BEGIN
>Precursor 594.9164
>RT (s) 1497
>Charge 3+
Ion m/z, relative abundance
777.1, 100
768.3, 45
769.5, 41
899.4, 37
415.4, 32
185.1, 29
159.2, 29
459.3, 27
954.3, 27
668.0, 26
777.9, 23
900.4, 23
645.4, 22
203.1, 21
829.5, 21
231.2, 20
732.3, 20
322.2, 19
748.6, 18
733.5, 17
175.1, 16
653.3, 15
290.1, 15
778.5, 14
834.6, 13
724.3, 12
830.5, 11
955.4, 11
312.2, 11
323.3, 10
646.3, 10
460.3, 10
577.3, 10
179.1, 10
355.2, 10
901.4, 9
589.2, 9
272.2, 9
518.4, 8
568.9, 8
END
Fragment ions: 175.1 y1 +R, 312.2 y2 +H, 459.3 y3 +F, 645.4 y4 +W, 732.3 y5 +S, 829.5 y6 +P, 415.4 y6++, 668.0 y10++, 748.6 y11++ +C[+58.0055], 777.1 y12++ +G, 834.6 y13++ +D, 231.2 b2 +DD, 768.3 b6, 954.3 b8 +GE, 577.3 y9-H2O++, 203.1 a2, 589.2 precursor-H2O+++, 159.2 immonium W, 460.3 y3 iso1, 646.3 y4 iso1, 830.5 y6 iso1, 955.4 b8 iso1
Match: DDGC[+58.0055]YRGEPSWFHR
Match confidence: 0.99
Modifications: carboxymethylation on C4
Elemental formula: C77H103N23O25S
Calculated monoisotopic mass: 1781.7216 Da
Mass error: +3.2 ppm
Explained intensity: 62%
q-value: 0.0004
From protein: Transgelin-3 (Tagln3, Q9R1Q8)
Protein's organism: Mus musculus

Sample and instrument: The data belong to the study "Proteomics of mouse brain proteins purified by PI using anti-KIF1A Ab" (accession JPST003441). Species: Mus musculus. The study aims to identify proteins that interact with the motor protein KIF1A in mouse brain. Brain proteins were immunoprecipitated with an anti-KIF1A antibody on Protein G and the eluate analysed by LC-MS/MS; only one run is deposited and there is no control pull-down. Digest: trypsin. Fragment spectra were generated by HCD and measured on Orbitrap Fusion Lumos. Fragment tolerance: 0.5 m/z.